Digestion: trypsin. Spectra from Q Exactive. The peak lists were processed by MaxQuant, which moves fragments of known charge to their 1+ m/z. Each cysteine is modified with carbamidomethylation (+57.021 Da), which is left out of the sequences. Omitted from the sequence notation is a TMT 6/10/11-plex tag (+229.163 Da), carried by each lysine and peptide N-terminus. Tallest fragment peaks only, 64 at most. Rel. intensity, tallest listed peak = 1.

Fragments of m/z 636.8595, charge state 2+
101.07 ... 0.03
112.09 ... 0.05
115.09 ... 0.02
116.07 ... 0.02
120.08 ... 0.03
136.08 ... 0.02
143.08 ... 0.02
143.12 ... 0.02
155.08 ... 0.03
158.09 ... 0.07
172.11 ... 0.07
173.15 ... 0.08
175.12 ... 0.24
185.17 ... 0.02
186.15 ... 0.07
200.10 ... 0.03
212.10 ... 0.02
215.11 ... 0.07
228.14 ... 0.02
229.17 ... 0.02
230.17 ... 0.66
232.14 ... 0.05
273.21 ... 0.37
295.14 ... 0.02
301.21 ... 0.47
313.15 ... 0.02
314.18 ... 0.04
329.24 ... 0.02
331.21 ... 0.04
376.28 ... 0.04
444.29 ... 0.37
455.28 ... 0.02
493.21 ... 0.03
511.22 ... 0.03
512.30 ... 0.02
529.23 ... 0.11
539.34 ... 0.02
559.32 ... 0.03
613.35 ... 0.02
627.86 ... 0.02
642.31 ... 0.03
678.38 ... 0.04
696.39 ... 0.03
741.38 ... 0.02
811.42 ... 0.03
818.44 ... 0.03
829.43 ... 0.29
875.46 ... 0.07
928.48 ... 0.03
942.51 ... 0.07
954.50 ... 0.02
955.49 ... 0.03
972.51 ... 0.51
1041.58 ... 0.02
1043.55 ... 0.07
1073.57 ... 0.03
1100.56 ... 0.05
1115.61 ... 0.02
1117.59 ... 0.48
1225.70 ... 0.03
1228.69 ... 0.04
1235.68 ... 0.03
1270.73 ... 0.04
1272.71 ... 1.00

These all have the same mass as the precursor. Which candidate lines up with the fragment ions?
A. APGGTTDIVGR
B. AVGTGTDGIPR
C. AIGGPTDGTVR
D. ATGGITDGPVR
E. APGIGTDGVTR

Pick A, APGGTTDIVGR. Matched b and y ions by option: 15 for A, 3 for B, 3 for C, 3 for D and 6 for E.

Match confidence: 99%
Assigned peaks: 1272.71 -> precursor+, 230.17 -> intact tag, 972.51 -> y(10)+, 301.21 -> b(1)+, 273.21 -> a(1)+, 444.29 -> y(4)+, 829.43 -> b(7)+, 175.12 -> y(1)+, 529.23 -> internal PGGTTD, 942.51 -> b(8)+, 158.09 -> y(1)-NH3+, 875.46 -> y(9)+, 215.11 -> y(2)-NH3+, 112.09 -> imm(R-NH3), 232.14 -> y(2)+, 331.21 -> y(3)+, 314.18 -> y(3)-NH3+, 696.39 -> b(6)-H2O+, 811.42 -> b(7)-H2O+, 559.32 -> y(5)+, 155.08 -> internal PG, 818.44 -> y(8)+, 955.49 -> y(10)-NH3+, 627.86 -> precursor-H2O++, 512.30 -> b(4)+, 1041.58 -> b(9)+, 313.15 -> internal PGGT, 455.28 -> b(3)+, 613.35 -> b(5)+, 212.10 -> internal PGG, 954.50 -> y(10)-H2O+